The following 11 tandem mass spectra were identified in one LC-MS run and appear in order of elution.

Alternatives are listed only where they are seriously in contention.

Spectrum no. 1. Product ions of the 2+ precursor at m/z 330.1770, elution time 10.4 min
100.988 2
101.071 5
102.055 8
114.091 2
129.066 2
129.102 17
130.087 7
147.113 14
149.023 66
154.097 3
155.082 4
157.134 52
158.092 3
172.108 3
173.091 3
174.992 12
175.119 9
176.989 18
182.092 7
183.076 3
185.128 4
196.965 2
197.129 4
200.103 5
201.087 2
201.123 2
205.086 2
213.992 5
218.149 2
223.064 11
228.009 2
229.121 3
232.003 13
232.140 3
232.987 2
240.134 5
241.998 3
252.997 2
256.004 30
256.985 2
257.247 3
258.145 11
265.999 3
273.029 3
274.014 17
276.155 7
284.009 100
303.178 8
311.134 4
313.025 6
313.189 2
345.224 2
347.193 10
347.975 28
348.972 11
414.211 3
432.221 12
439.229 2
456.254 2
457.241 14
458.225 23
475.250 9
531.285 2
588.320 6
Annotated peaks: 432.22: y4 | 175.12: y1 | 303.18: y3 | 102.06: immonium E | 101.07: a2 | 158.09: y1-NH3 | 232.14: y2 | 414.21: y4-H2O | 531.29: y5 | 129.07: b2
Suggested sequence: AGVEAGR
Probability correct: 90%
Elemental formula: C26H46N10O10 | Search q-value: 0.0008 | Observed mass: 658.339 Da | Residues the ladder does not order: A1-G2

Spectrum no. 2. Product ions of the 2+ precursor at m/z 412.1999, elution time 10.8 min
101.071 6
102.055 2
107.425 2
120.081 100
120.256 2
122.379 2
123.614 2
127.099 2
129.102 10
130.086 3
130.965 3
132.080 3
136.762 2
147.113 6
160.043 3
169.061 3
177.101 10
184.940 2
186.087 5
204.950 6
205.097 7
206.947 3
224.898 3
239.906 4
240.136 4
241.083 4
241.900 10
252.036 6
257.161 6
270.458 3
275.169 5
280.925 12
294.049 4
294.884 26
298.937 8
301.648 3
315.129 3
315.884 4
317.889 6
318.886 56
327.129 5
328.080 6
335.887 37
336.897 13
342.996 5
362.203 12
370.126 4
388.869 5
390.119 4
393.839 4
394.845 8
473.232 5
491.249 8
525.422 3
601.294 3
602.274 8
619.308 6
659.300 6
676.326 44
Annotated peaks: 120.08: immonium F | 676.33: y6 | 362.20: y3 | 177.10: a2 | 129.10: y1-H2O | 602.27: y5-NH3 | 491.25: y4 | 205.10: b2 | 147.11: y1 | 101.07: immonium Q | 257.16: y2-H2O | 619.31: y5 | 659.30: y6-NH3 | 473.23: y4-H2O | 186.09: internal GQ | 275.17: y2 | 601.29: y5-H2O | 315.13: internal GQE | 130.09: y1-NH3 | 102.06: immonium E
Suggested sequence: FGQESQK
Probability correct: 99%
Elemental formula: C35H54N10O13 | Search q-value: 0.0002 | Observed mass: 822.385 Da | Residues the ladder does not order: none

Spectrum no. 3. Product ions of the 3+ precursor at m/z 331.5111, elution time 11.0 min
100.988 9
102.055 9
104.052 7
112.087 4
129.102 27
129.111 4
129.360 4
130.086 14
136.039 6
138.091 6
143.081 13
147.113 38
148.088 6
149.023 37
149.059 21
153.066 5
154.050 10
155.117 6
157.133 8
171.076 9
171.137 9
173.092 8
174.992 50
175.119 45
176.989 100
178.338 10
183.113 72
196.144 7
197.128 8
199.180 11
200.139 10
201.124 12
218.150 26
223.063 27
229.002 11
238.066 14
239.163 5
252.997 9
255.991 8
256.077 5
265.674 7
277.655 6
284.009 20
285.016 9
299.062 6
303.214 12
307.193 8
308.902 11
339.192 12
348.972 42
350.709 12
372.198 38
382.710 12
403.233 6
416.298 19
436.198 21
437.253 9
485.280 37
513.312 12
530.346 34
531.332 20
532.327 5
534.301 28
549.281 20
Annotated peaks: 175.12: y1 | 530.35: y4 | 416.30: y3 | 201.12: a2 | 303.21: y2 | 350.71: y6-CH4SO^2+ | 382.71: y6^2+ | 513.31: y4-NH3 | 339.19: y5^2+ | 200.14: y3-NH3^2+ | 102.06: a1 | 307.19: y5-CH4SO^2+ | 104.05: immonium M | 265.67: y4^2+ | 112.09: immonium R-NH3
Suggested sequence: EVSM[Oxidation]NIKR
Probability correct: 99%
Elemental formula: C40H73N13O14S | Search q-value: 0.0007 | Observed mass: 991.511 Da | Residues the ladder does not order: E1-V2

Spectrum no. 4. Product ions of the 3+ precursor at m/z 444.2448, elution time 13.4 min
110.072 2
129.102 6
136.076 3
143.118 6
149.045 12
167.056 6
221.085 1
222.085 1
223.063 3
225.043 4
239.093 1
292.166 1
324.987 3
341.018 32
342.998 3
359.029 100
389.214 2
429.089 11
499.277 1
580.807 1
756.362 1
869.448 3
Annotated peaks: 129.10: y1-H2O | 143.12: a2 | 136.08: immonium Y | 869.45: y8 | 110.07: immonium H | 389.21: y4 | 499.28: y9^2+ | 756.36: y7 | 580.81: y10^2+
Suggested sequence: GIYKLETHAGNK
Probability correct: 90%
Elemental formula: C59H95N17O18 | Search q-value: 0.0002 | Observed mass: 1329.713 Da | Residues the ladder does not order: G1-I2, E6-H8, A9-K12

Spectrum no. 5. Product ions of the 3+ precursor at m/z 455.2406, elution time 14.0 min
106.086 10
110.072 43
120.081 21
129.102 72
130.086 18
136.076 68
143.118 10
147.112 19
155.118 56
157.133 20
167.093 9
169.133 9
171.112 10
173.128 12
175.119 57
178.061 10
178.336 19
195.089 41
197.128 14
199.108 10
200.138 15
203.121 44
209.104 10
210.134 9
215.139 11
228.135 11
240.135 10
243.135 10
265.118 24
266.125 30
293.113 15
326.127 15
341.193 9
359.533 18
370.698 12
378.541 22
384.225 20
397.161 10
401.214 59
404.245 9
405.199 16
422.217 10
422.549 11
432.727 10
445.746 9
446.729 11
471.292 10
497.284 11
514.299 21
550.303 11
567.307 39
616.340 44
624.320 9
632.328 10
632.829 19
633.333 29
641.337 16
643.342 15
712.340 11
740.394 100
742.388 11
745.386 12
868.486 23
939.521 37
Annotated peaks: 740.39: y6 | 401.21: y3 | 175.12: y1 | 203.12: a2 | 110.07: immonium H | 567.31: y10^2+ | 939.52: y8 | 266.13: internal GHA | 633.33: y11^2+ isotope | 868.49: y7 | 378.54: y10^3+ | 514.30: y4 | 632.83: y11^2+ | 359.53: y9^3+ | 326.13: internal MGH | 643.34: y5 | 370.70: y6^2+ | 422.55: y11^3+ isotope | 422.22: y11^3+ | 624.32: b6
Suggested sequence: VMGHAKPELPER
Probability correct: 90%
Elemental formula: C59H98N18O17S | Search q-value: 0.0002 | Observed mass: 1362.700 Da | Residues the ladder does not order: P10-E11

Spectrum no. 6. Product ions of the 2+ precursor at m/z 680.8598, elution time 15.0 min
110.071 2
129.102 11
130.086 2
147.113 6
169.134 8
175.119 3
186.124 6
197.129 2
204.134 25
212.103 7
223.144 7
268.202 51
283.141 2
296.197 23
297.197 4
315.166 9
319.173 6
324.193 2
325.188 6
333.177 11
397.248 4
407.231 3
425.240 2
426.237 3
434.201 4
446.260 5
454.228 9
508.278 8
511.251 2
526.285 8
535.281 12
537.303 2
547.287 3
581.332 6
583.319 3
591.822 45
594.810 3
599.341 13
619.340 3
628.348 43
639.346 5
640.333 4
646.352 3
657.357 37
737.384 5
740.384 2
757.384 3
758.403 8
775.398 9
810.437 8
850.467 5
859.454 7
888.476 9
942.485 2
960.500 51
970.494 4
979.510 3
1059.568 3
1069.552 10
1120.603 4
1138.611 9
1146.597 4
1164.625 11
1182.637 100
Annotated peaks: 628.35: y6-H2O | 888.48: y8 | 315.17: y6-NH3^2+ | 775.40: y7 | 319.17: y3 | 434.20: y4 | 646.35: y6 | 547.29: y5 | 594.81: y11^2+ | 175.12: y1 | 757.38: y7-H2O | 537.30: y10^2+
Suggested sequence: TADGKIEVLDGSR
Probability correct: 90%
Elemental formula: C56H97N17O22 | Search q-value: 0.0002 | Observed mass: 1359.705 Da | Residues the ladder does not order: T1-A2, G4-K5, G11-S12

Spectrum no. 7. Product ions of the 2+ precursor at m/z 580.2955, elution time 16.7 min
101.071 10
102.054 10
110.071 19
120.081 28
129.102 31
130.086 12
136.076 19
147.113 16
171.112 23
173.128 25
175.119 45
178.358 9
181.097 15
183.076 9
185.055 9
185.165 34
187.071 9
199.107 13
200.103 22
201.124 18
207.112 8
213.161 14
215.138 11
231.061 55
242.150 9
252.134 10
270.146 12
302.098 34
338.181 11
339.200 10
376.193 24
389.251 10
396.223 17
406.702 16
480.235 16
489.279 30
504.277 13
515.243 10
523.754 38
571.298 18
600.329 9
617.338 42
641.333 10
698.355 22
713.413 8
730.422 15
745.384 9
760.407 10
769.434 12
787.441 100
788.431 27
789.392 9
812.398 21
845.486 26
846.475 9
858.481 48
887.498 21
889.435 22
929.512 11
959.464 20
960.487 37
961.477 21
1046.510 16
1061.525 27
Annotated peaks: 175.12: y1 | 523.75: y9^2+ | 120.08: immonium F | 173.13: a2 | 698.36: y6 | 812.40: y7 | 959.46: y8 | 110.07: immonium H | 201.12: b2 | 571.30: prec-H2O^2+ | 406.70: y7^2+ | 480.24: y8^2+ | 1046.51: y9 | 504.28: y4 | 389.25: y3 | 515.24: y9-NH3^2+ | 641.33: y5
Suggested sequence: ISFNGHDITR
Probability correct: 99%
Elemental formula: C50H78N16O16 | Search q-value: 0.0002 | Observed mass: 1158.576 Da | Residues the ladder does not order: I8-T9

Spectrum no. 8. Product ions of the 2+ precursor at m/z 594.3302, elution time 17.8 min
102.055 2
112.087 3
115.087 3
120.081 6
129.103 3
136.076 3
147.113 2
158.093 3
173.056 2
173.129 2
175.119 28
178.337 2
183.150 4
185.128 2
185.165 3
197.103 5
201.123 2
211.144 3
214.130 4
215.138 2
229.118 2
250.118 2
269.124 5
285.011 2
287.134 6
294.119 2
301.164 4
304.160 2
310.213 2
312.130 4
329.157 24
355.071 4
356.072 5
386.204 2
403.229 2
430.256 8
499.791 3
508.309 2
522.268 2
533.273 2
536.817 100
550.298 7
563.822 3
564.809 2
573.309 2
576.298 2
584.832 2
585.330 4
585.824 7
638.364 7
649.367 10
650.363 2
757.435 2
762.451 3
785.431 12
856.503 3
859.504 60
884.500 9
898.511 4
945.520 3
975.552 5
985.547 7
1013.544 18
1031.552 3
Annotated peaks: 536.82: y9^2+ | 859.50: y7 | 175.12: y1 | 329.16: b3 | 1013.54: b9 | 785.43: b7 | 649.37: y5 | 884.50: b8 | 430.26: y7^2+ | 550.30: y4 | 985.55: a9 | 638.36: b6 | 120.08: immonium F | 287.13: y2-NH3 | 312.13: b3-NH3 | 183.15: internal PI-CO | 585.33: prec-H2O^2+ | 301.16: a3 | 214.13: internal GR | 499.79: y8-NH3^2+ | 856.50: a8 | 762.45: y6 | 158.09: y1-NH3 | 112.09: immonium R-NH3 | 211.14: internal PI | 173.06: b2 | 304.16: y2 | 102.06: immonium E | 533.27: y4-NH3 | 757.44: a7 | 386.20: y3-NH3 | 201.12: internal VE-CO | 522.27: b5-NH3 | 310.21: internal PIV | 403.23: y3 | 229.12: internal VE | 508.31: y8^2+
Suggested sequence: DGRPIVFVER
Probability correct: 99%
Elemental formula: C53H86N16O15 | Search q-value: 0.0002 | Observed mass: 1186.646 Da | Residues the ladder does not order: none

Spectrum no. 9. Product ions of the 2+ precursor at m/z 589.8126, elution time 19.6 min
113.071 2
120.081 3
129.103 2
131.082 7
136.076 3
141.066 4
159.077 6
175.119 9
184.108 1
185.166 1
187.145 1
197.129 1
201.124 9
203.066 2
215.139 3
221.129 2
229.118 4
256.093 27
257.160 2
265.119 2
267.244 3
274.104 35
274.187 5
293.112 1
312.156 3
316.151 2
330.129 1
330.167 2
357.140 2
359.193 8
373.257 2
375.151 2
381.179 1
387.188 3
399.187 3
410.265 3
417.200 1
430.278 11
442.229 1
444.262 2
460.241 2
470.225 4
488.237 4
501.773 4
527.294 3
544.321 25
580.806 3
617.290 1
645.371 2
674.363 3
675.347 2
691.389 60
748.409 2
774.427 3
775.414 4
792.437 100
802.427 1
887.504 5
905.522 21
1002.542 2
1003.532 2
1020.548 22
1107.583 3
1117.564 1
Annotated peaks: 792.44: y7 | 691.39: y6 | 274.10: b3 | 256.09: b3-H2O | 544.32: y5 | 1020.55: y9 | 905.52: y8 | 430.28: y4 | 201.12: internal DL-CO | 175.12: y1 | 359.19: a4 | 131.08: a2 | 159.08: b2 | 274.19: y2 | 887.50: y8-H2O | 775.41: y7-NH3 | 141.07: b2-H2O | 488.24: b5 | 501.77: y9-H2O^2+ | 470.23: b5-H2O | 229.12: internal DL | 1107.58: y10 | 387.19: b4 | 674.36: y6-NH3 | 120.08: immonium F | 215.14: internal LT | 580.81: prec-H2O^2+ | 774.43: y7-H2O | 312.16: internal DLT-H2O | 527.29: y5-NH3 | 316.15: internal SDL | 330.17: internal DLT | 1002.54: y9-H2O | 460.24: a5 | 373.26: y3 | 444.26: y8-H2O^2+ | 203.07: internal SD | 257.16: y2-NH3 | 187.15: internal LT-CO | 417.20: internal SDLT | 617.29: b6-H2O | 197.13: internal LT-H2O
Suggested sequence: ASDLTFNGVVR
Probability correct: 99%
Elemental formula: C51H83N15O17 | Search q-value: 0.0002 | Observed mass: 1177.611 Da | Residues the ladder does not order: none

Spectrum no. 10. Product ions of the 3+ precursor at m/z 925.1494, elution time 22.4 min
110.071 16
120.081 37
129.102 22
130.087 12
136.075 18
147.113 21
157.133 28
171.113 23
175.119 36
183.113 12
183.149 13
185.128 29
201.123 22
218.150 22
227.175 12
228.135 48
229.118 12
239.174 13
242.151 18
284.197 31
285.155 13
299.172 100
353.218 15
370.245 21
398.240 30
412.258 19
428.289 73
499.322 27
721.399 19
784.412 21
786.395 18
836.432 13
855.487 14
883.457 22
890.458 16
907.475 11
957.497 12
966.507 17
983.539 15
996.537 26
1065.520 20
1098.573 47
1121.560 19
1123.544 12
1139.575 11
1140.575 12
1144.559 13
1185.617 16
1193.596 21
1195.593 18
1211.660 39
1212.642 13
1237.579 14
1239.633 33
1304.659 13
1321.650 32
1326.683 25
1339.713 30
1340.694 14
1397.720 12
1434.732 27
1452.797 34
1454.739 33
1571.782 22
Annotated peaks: 120.08: immonium F | 175.12: y1 | 1452.80: b14 | 1321.65: y11 | 1339.71: b13 | 185.13: b2 | 157.13: a2 | 1434.73: y12 | 1571.78: y13 | 1193.60: y10 | 1065.52: y9 | 1121.56: y20^2+ | 721.40: y6 | 786.40: y13^2+ | 1185.62: b12-NH3 | 110.07: immonium H | 836.43: y7 | 957.50: y17^2+
Suggested sequence: ALISFAEQGATIHLQQTQDFSAIQR
Probability correct: 90%
Elemental formula: C122H193N35O39 | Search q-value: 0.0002 | Observed mass: 2772.426 Da | Residues the ladder does not order: A1-L2, I3-F5, A6-Q8, G9-I12, T17-Q18, F20-Q24

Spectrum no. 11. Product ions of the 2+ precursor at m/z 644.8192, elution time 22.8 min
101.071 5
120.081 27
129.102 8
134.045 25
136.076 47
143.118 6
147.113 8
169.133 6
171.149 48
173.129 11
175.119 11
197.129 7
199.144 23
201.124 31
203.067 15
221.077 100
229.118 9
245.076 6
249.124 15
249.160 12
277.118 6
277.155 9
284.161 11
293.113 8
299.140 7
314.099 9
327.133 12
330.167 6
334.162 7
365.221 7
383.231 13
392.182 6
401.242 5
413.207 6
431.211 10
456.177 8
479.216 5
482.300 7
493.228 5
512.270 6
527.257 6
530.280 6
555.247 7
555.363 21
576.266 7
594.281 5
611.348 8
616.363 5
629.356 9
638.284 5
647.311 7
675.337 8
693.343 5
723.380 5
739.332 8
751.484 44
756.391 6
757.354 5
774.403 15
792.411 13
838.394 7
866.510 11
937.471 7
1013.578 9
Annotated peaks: 221.08: y2 | 171.15: a2 | 136.08: immonium Y | 201.12: internal VT | 134.05: y1 | 199.14: b2 | 203.07: y2-H2O | 774.40: b7-H2O | 792.41: b7 | 383.23: b4-H2O | 327.13: internal YY | 249.16: internal YL-CO | 173.13: internal VT-CO | 431.21: internal TTVE | 277.16: internal YL | 229.12: internal VE | 629.36: b6 | 611.35: b6-H2O | 293.11: internal EY | 456.18: internal EYY | 334.16: y3 | 555.25: internal VEYY | 482.30: b5-H2O | 937.47: b8-H2O | 299.14: internal YY-CO | 392.18: internal VEY | 330.17: internal TVE | 401.24: b4 | 493.23: internal TVEY | 479.22: y4-H2O
Suggested sequence: VVTTVEYYLSD
Probability correct: 99%
Elemental formula: C59H89N11O21 | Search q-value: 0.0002 | Observed mass: 1287.624 Da | Residues the ladder does not order: V5-E6

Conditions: Organism of origin: Vibrio cholerae O1 biovar El Tor str. N16961. Membrane fractions of Vibrio cholerae wild type, a glpG deletion mutant and an rssP insertion mutant were compared by label-free proteomics. The aim was to find proteins that need the rhomboid proteases GlpG or RssP for membrane localization. The digest was prepared with trypsin. Data acquired on Orbitrap Fusion Lumos.